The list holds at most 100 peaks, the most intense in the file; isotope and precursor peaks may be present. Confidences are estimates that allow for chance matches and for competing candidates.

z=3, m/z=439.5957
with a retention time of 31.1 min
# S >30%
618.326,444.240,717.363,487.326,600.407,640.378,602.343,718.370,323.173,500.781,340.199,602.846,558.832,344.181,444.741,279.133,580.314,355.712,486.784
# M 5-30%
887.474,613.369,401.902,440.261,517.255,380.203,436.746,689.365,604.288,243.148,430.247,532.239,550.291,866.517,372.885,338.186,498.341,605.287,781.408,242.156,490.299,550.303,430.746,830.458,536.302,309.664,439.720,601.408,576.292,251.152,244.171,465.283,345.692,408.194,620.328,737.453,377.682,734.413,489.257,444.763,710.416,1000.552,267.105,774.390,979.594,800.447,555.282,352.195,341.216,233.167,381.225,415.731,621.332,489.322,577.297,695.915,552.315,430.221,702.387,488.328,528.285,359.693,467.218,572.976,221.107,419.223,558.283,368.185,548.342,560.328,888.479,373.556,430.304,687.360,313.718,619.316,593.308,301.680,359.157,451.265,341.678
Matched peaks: 430.304 y4; 487.326 y5; 600.407 y6; 737.453 y7; 866.517 y8; 979.594 y9; 490.299 y9(2+); 558.832 y10(2+); 602.343 y11(2+); 401.902 y11(3+); 338.186 b3; 451.265 b4; 580.314 b5; 717.363 b6; 830.458 b7; 415.731 b7(2+); 887.474 b8; 444.240 b8(2+); 1000.552 b9; 500.781 b9(2+); 536.302 b10(2+); 552.315 a5; 341.216 int GIAV; 517.255 int HIEH; 444.741 b8(2+) M+1; 488.328 y5 M+1; 601.408 y6 M+1; 602.846 y11(2+) M+1; 718.370 b6 M+1; 888.479 b8 M+1
Possible peptides:
1. ISHIEHLGIAVK (99%)
Chemical formula: C60H101N17O16 | Explained intensity: 39% | Backbone bonds with an ion: 10 of 11 | Protein's organism: Phocaeicola dorei | Residues whose order the peaks leave open: V11-K12

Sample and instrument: Sample origin: Phocaeicola dorei CL02T00C15. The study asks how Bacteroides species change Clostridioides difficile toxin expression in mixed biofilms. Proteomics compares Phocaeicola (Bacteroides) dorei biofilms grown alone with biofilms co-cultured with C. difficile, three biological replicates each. Biofilms in SAB+ medium under anaerobic conditions; tryptic digestion; label-free nanoLC (C18 PepSep) coupled to timsTOF Pro in DDA-PASEF mode. The sample: strain: CL02T00C15; medium: SAB+ broth. The digest was prepared with trypsin. These spectra were measured on timsTOF Pro.